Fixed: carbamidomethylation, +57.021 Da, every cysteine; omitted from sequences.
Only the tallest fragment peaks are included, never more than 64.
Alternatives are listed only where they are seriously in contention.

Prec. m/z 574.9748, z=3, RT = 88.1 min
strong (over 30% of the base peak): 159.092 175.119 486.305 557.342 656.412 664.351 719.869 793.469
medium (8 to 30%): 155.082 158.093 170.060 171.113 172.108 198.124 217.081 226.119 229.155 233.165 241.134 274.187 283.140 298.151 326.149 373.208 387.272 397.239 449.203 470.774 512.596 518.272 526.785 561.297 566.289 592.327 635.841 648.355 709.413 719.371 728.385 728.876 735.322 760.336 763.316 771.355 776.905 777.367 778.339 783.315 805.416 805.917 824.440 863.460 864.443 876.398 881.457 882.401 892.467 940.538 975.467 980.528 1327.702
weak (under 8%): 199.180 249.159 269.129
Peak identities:
| m/z | ion |
|---|---|
| 175.119 | y1 +R |
| 486.305 | y4 +PTL |
| 557.342 | y5 +A |
| 656.412 | y6 +V |
| 793.469 | y7 +H |
| 397.239 | y7 2+ |
| 940.538 | y8 +F |
| 470.774 | y8 2+ |
| 592.327 | y10 2+ +GW |
| 635.841 | y11 2+ +S |
| 1327.702 | y12 +G |
| 664.351 | y12 2+ |
| 728.385 | y13 2+ +Q |
| 776.905 | y14 2+ +P |
| 518.272 | y14 3+ |
| 805.416 | y15 2+ +G |
| 171.113 | b2 +IG |
| 158.093 | y1-NH3 |
| 719.371 | y13-H2O 2+ |
| 719.869 | y13-NH3 2+ |
| 155.082 | int. GP |
| 198.124 | int. PQ-CO |
| 226.119 | int. PQ |
| 283.140 | int. GPQ |
| 159.092 | immonium W |
| 805.917 | y15 2+ isotope |
Putative peptide: IGPQGSGWFHVAPTLR
Assignment confidence: 0.99
Formula: C80H119N23O20; Theoretical neutral mass: 1721.9002 Da; Precursor error: +1.4 ppm; Share of listed intensity explained: 63%; Bonds covered: 12 of 15; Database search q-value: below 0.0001; Neutral mass: 1721.903 Da

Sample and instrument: Sample species: Bombyx mori. Conditions of this sample: material: whole animal; time: pupa, day 3 post-pupation; stage: pupa. Digestion protease: trypsin. Fragmentation by HCD; spectra measured on Orbitrap Exploris 480.